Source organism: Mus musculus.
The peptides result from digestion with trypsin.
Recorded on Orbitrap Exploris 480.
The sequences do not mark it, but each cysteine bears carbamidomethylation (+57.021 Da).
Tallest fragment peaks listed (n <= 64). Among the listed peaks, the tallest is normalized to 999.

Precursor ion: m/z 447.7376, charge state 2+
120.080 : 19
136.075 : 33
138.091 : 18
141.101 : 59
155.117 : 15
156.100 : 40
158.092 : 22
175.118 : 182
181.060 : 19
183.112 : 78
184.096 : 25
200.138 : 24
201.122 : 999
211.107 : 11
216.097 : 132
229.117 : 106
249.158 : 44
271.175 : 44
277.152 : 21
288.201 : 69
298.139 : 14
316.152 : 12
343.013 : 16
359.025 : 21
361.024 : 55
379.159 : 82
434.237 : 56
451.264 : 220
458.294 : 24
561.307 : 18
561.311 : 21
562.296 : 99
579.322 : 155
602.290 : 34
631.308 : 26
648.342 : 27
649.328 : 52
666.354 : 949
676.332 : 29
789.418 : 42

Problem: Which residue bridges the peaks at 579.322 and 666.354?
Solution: Measured gap 87.032 versus residue mass 87.032: a match to serine (S).

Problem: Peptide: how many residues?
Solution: Residues: 7.

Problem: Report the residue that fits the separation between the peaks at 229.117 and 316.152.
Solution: Gap 87.035: serine (S), residue mass 87.032.

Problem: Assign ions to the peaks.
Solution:
136.075  imm Y
158.092  y1-NH3
175.118  y1
201.122  a2
211.107  b2-H2O
216.097  int. SQ
229.117  b2
249.158  int. YI-CO
271.175  y2-NH3
277.152  int. YI
288.201  y2
298.139  b3-H2O
316.152  b3
379.159  int. SQY
434.237  y3-NH3
451.264  y3
561.311  y4-H2O
562.296  y4-NH3
579.322  y4
648.342  y5-H2O
649.328  y5-NH3
666.354  y5

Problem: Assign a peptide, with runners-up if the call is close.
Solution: DLSQYIR [confident]

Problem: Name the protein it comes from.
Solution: Lysozyme C-1 (Lyz1, P17897), residues 138 to 144; the same sequence is also encoded elsewhere (other genes: 1).

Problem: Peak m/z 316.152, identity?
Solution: The peak at m/z 316.152 is the ion b3, which here means the first 3 residues (DLS), charge 1+.